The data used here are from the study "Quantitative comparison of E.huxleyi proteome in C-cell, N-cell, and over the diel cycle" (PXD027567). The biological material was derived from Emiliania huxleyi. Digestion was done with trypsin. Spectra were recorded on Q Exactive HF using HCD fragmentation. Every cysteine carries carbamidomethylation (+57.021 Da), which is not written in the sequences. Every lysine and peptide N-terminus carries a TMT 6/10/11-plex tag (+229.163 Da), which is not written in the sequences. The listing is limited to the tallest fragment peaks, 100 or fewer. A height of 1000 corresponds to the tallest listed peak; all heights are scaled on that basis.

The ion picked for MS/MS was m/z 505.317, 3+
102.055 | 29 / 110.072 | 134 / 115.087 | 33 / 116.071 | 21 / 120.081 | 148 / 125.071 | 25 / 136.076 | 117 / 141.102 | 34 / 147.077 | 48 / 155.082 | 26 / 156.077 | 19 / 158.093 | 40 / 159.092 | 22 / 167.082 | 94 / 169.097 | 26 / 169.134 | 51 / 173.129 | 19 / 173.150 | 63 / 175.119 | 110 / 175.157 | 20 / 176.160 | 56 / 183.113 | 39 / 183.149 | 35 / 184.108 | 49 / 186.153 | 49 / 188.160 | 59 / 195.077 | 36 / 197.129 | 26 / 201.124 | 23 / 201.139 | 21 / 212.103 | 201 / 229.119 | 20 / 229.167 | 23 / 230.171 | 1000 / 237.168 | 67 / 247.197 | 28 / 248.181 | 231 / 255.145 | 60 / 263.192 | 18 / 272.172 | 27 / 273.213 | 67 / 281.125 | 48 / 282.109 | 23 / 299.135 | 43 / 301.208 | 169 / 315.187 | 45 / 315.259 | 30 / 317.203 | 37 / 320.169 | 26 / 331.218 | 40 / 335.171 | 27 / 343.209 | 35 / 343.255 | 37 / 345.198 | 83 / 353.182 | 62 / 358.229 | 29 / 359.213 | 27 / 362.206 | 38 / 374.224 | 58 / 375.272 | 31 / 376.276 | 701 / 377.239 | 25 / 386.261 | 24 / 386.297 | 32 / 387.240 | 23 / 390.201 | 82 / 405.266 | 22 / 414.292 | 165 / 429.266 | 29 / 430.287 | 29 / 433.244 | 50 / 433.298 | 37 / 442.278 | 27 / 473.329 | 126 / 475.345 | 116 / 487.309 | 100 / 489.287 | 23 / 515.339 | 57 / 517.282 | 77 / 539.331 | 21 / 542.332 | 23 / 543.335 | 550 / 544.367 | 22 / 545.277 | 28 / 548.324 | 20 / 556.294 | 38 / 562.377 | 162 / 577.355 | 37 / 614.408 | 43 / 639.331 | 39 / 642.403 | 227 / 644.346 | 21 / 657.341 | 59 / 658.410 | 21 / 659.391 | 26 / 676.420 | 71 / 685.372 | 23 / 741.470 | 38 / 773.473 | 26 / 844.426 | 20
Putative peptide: ALEVVPNSVK
Match probability: 99%
Mods: only the fixed ones
Chemical formula: C63[13C]8H122N14[15N]2O19
Monoisotopic mass: 1512.9281 Da
Protein match: PRP1 splicing factor N-terminal domain-containing protein (EMIHUDRAFT_419034, R1E6U8)
Protein positions: 373-382
Taxon: Emiliania huxleyi
Observed mass: 1512.929 Da
Residues the ladder does not order: none
What each peak is:
- 376.28: y1
- 475.35: y2
- 562.38: y3
- 676.42: y4
- 773.47: y5
- 387.24: y5(2+)
- 301.21: b1
- 414.29: b2
- 543.34: b3
- 642.40: b4
- 741.47: b5
- 544.37: y3-18
- 658.41: y4-18
- 659.39: y4-17
- 273.21: a1
- 386.30: a2
- 515.34: a3
- 614.41: a4
- 281.13: int PNS-18
- 299.14: int PNS
- 102.06: imm. E
- 230.17: tag ion